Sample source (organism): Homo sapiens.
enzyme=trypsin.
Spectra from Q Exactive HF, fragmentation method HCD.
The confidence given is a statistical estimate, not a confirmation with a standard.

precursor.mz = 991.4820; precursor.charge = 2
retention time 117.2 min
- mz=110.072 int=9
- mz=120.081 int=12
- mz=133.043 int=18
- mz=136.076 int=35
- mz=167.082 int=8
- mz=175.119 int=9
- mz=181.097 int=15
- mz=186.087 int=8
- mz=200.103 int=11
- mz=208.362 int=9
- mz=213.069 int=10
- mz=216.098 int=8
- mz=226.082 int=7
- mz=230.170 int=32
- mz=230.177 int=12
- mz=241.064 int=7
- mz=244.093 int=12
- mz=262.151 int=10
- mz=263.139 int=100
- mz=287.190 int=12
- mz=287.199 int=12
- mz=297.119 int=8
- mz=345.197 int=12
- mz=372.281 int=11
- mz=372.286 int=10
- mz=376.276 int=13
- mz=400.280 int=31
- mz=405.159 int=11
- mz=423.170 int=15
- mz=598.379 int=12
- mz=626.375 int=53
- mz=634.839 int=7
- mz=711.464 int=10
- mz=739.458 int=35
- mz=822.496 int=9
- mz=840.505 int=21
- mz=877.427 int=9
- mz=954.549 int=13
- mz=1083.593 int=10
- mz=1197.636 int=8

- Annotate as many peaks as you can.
  263.139 [y2 +PF]; 423.170 [y3 +C[Carbamidomethyl]]; 287.190 [b1 +[TMT6plex]-G]; 400.280 [b2 +L]; 626.375 [b4 +PE]; 739.458 [b5 +L]; 840.505 [b6 +T]; 954.549 [b7 +N]; 1083.593 [b8 +E]; 1197.636 [b9 +N]; 405.159 [y3-H2O]; 822.496 [b6-H2O]; 372.281 [a2]; 598.379 [a4]; 711.464 [a5]; 186.087 [int(NA)]; 200.103 [int(AQ)]; 216.098 [int(TN)]; 226.082 [int(NE-H2O)]; 244.093 [int(NE)]; 120.081 [immonium F]; 133.043 [immonium C(cam)]; 136.076 [immonium Y]; 230.170 [whole tag]

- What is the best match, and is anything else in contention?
  1. [TMT6plex]-GLPELTNENAQYC[Carbamidomethyl]PF, probability 0.99

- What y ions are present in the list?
  y2 and y3.

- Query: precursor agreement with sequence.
  The deviation from the calculated m/z of 991.4800 is +2.0 ppm.

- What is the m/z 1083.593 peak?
  Assignment for m/z 1083.593: b8, i.e. the first 8 residues (GLPELTNE), charge 1+.

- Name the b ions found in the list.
  b1, b2, b4, b5, b6, b7, b8 and b9.